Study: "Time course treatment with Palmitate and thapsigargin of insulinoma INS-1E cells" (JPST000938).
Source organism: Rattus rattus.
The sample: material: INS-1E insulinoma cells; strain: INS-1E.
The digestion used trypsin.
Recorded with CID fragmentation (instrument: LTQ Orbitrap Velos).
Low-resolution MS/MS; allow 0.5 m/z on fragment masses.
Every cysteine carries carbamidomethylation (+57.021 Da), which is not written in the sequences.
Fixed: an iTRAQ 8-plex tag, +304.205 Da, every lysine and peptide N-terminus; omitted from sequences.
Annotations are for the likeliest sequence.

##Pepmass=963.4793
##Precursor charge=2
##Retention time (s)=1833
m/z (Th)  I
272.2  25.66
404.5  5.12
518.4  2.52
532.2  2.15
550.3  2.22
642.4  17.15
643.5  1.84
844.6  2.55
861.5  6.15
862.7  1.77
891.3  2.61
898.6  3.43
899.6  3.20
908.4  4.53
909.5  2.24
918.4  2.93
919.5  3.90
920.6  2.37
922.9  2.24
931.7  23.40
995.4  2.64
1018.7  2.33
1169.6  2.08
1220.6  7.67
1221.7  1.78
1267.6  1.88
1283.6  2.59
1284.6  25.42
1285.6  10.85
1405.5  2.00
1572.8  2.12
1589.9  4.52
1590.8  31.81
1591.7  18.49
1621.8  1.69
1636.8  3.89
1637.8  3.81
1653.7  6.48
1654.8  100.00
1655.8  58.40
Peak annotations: 272.2 y2, 642.4 y6, 844.6 y8, 931.7 y9, 1018.7 y10, 404.5 b1, 518.4 b2, 908.4 b6, 995.4 b7, 1169.6 b9, 1284.6 b10, 1654.8 b14, 550.3 y11-H2O²⁺, 891.3 b6-NH3, 1267.6 b10-NH3, 1636.8 b14-H2O, 643.5 y6 13C, 909.5 b6 13C, 1285.6 b10 13C, 1655.8 b14 13C
Sequences that fit:
#1 VNM(ox)SGVSSSN(deam)GVVDPR (0.98)
Mods: oxidation on M3 and deamidation on N10
Mass error: -1.4 ppm
Precursor neutral mass: 1924.944 Da